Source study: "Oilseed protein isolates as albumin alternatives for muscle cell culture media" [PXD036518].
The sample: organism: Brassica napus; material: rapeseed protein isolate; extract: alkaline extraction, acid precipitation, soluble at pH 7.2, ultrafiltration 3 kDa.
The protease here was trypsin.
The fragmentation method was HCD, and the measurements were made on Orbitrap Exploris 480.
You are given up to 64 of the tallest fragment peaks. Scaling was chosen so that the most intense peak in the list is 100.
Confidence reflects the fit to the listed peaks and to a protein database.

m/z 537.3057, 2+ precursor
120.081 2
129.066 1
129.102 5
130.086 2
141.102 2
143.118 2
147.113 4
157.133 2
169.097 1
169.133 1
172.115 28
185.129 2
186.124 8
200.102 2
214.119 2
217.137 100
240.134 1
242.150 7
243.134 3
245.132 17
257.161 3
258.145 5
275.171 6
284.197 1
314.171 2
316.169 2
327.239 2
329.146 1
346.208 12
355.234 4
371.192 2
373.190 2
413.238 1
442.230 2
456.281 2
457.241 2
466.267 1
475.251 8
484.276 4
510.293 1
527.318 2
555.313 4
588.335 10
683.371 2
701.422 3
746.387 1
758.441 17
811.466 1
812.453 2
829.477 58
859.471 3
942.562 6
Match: MIAGLLEAQK, almost certain, 99%
Modifications: none | Molecular formula: C47H84N12O14S | Calculated monoisotopic mass: 1072.5951 Da | Share of listed intensity explained: 80% | Cleavages seen: 9 of 9 | Neutral mass: 1072.597 Da | Peptide ends: one end was not made by the enzyme | Order taken from the database: none
Annotated peaks:
ion	m/z
y1	147.113
y2	275.171
y3	346.208
y4	475.251
y5	588.335
y6	701.422
y7	758.441
y8	829.477
y9	942.562
b2	245.132
b3	316.169
b4	373.190
y1-18	129.102
y1-17	130.086
y2-18	257.161
y2-17	258.145
y4-18	457.241
y8-18	811.466
y8-17	812.453
a2	217.137
int(AG)	129.066
int(IA-28)	157.133
int(IA)	185.129
int(AQ)	200.102
int(IAG)	242.150
int(LE)	243.134
int(GLL)	284.197
int(LEA)	314.171
int(EAQ)	329.146
int(IAGL)	355.234
int(GLLE)	413.238
int(LEAQ)	442.230